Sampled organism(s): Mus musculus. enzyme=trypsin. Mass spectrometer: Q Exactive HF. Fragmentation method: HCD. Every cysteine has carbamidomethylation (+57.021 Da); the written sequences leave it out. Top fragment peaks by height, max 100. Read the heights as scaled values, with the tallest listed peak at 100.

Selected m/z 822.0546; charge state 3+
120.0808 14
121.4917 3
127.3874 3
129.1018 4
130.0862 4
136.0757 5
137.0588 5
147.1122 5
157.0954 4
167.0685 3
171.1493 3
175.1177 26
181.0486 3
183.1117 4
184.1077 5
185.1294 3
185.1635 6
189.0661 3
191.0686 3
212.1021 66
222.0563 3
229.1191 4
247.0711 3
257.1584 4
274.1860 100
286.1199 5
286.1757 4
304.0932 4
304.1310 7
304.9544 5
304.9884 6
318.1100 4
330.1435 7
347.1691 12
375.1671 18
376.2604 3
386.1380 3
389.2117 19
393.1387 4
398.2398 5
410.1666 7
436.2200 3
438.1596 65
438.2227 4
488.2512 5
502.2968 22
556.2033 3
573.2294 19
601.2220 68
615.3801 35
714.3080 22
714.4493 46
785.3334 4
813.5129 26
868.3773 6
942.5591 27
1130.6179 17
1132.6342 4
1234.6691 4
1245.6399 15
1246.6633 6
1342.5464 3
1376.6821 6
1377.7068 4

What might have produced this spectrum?
[-17.0265]-QDPNYLATMAMDGMEVVILDVR, probability 99%

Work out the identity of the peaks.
{"136.0757": "imm. Y", "175.1177": "y1", "184.1077": "internal PN-CO", "185.1294": "internal LA", "189.0661": "internal GM", "212.1021": "internal PN", "229.1191": "internal EV", "247.0711": "internal MD", "257.1584": "y2-NH3", "274.1860": "y2", "286.1199": "internal ATM-H2O", "286.1757": "internal LAT", "304.0932": "internal MDG", "304.1310": "internal ATM", "318.1100": "internal AMD", "375.1671": "internal PNY", "389.2117": "y3", "410.1666": "a4", "438.1596": "b4", "488.2512": "internal PNYL", "502.2968": "y4", "573.2294": "a5", "601.2220": "b5", "615.3801": "y5", "714.3080": "b6", "714.4493": "y6", "785.3334": "b7", "813.5129": "y7", "868.3773": "b8-H2O", "942.5591": "y8", "1130.6179": "y10", "1245.6399": "y11", "1376.6821": "y12"}